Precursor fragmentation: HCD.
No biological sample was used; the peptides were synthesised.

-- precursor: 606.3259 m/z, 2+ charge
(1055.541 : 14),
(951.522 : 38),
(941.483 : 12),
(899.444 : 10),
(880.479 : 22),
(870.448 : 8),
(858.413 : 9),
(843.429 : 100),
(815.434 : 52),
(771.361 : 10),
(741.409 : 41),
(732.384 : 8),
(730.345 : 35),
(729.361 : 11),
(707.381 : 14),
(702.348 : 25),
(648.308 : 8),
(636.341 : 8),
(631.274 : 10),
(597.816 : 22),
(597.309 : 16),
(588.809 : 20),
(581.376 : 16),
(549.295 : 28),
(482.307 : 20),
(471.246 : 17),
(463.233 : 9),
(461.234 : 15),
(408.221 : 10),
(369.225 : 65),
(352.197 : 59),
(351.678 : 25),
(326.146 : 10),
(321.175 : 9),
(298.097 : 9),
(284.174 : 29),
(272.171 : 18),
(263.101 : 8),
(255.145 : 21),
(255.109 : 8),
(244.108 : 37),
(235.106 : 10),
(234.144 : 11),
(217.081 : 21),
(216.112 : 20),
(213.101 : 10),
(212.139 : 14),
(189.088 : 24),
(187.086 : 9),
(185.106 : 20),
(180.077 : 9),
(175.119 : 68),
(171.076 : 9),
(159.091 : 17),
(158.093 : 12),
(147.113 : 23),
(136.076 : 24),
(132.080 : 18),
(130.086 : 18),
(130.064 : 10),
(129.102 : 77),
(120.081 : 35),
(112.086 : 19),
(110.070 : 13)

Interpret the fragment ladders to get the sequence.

Neutral precursor mass: 1210.637 Da, from m/z 606.3259 at charge 2+.

y series | from C-terminus | start H2O + H+ (19.018):
y1 175.119: +156.101 = R
y2 272.171: +97.052 = P
y3 369.225: +97.054 = P
y4 482.307: +113.082 = L/I
y5 581.376: +99.069 = V
y6 741.409: +160.033 = C(+57.02)
Final y -> MH+: 470.24 = residues not identified by this step

Take a proton (1.007) as the start and read the b series from the N-terminus:
b2 244.108: +243.101 = a gap (could be D + Q, or E + N, or G + W, in either order)
b4 471.246: +227.138 = a gap (could be A + R, or L/I + N, or Q + V, in either order)
b5 631.274: +160.028 = C(+57.02)
b6 730.345: +99.071 = V
b7 843.429: +113.084 = L/I
Whole peptide (MH+, less water) minus the last b ion: 350.20 = residues not identified by this step

Reading, N- to C-terminus: [243.101][227.138]C[Carbamidomethyl]VLPPR (unresolved stretches are given as masses). Leu and Ile weigh the same, so both are written L.

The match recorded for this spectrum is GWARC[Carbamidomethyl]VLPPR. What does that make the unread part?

The gap of 243.101 is GW, calculated 243.101.
The gap of 227.138 is AR, calculated 227.138.
Calculated mass 1210.639 Da; observed 1210.637 Da.

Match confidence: 99%
Ion assignments:
mz,ion
112.09,imm(R-NH3)
158.09,y1-NH3
159.09,imm(W)
175.12,y1
216.11,a2
244.11,b2
255.15,y2-NH3
272.17,y2
352.20,y3-NH3
369.23,y3
471.25,b4
482.31,y4
581.38,y5
597.82,prec-NH3²⁺
631.27,b5
702.35,a6
730.35,b6
741.41,y6
815.43,a7
843.43,b7
880.48,y7-NH3
951.52,y8-NH3